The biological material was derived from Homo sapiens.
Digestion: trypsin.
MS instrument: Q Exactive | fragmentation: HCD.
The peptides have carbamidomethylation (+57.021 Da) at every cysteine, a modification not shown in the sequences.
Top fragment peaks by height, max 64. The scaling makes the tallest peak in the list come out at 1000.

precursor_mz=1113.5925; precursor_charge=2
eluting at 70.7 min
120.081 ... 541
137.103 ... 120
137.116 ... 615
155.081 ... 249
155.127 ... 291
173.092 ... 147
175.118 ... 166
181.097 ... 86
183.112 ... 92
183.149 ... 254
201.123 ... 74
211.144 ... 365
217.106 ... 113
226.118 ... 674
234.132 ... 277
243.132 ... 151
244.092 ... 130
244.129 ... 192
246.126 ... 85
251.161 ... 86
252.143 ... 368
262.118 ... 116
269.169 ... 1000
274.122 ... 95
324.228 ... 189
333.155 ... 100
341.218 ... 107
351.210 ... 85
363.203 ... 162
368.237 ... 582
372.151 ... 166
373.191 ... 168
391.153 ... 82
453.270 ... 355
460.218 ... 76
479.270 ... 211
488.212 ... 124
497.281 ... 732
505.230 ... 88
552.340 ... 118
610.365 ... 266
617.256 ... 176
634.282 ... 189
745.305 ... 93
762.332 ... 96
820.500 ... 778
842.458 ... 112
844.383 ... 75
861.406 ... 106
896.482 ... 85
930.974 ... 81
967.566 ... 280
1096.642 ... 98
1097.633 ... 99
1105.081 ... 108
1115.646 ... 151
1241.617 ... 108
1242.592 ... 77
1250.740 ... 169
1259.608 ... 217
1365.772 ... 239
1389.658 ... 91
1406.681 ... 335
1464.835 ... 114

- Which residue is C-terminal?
  Lysine, i.e. K.

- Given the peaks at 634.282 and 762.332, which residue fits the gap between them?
  The separation is 128.050, consistent with glutamine (Q) at residue mass 128.059.

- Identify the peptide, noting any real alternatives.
  ATAFNEQVDK[Label:13C(6)15N(2)]FFPLIEVNK[Label:13C(6)15N(2)] (0.99)

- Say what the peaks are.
  y2 269.169
y7 820.500
y4 497.281
b3-H2O 226.118
y1-H2O 137.116
y3 368.237
immonium F 120.081
y2-NH3 252.143
internal-PL 211.144
internal-PLIE 453.270
b12 1406.681
y1 155.127
y8 967.566
y5 610.365
internal-PL-CO 183.149
b2-H2O 155.081
y11 1365.772
b11 1259.608
y4-H2O 479.270
b3 244.129
b6 634.282
internal-PLI 324.228
b6-NH3 617.256
y10 1250.740
internal-NEQ 372.151
internal-IE 243.132
b2 173.092
internal-NE 244.092
b5-NH3 488.212
internal-PLIEV 552.340
internal-FN 262.118
y12 1464.835
parent-NH3(2+) 1105.081
b8 861.406
internal-AFN 333.155
b7 762.332
b7-NH3 745.305
b12-NH3 1389.658
y2-H2O 251.161
y3-NH3 351.210
b11-NH3 1242.592
b8-NH3 844.383

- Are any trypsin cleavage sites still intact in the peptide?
  Zero.

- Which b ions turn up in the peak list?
  b2, b3, b6, b7, b8, b11 and b12.